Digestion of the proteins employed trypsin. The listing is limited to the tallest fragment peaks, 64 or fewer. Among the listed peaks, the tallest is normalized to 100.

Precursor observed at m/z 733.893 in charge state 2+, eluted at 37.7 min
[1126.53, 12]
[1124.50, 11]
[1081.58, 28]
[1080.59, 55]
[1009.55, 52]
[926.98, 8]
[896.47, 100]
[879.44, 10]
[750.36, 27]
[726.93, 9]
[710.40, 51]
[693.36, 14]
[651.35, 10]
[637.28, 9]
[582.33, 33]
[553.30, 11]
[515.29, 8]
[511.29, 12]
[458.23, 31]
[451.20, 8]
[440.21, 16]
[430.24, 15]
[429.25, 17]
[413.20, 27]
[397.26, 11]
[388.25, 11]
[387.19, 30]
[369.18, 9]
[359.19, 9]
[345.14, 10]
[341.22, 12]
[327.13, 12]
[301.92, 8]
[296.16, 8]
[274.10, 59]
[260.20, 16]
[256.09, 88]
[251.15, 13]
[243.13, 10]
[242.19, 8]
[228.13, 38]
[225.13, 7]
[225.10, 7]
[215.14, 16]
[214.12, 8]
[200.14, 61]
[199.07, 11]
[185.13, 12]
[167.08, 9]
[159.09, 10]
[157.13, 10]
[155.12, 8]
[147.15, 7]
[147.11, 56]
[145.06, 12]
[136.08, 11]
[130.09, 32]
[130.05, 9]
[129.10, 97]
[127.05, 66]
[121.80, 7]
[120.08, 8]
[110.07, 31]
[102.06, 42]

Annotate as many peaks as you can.
147.11 y1 +K; 260.20 y2 +I; 397.26 y3 +H; 511.29 y4 +N; 582.33 y5 +A; 710.40 y6 +Q; 896.47 y7 +W; 1009.55 y8 +L; 1080.59 y9 +A; 145.06 b2 +GS; 274.10 b3 +E; 387.19 b4 +L; 458.23 b5 +A; 129.10 y1-H2O; 130.09 y1-NH3; 242.19 y2-H2O; 693.36 y6-NH3; 879.44 y7-NH3; 127.05 b2-H2O; 256.09 b3-H2O; 369.18 b4-H2O; 440.21 b5-H2O; 553.30 b6-H2O; 359.19 a4; 157.13 internal LA-CO; 185.13 internal LA; 215.14 internal EL-CO; 243.13 internal EL; 251.15 internal HI; 102.06 imm E; 110.07 imm H; 159.09 imm W

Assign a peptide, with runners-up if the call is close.
1. GSELALWQANHIK	almost certain

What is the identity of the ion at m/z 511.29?
The ion y4 accounts for m/z 511.29: the last 4 residues (NHIK), charge 1+.

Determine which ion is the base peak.
m/z 896.47 is labelled y7, which refers to the last 7 residues (WQANHIK), charge 1+.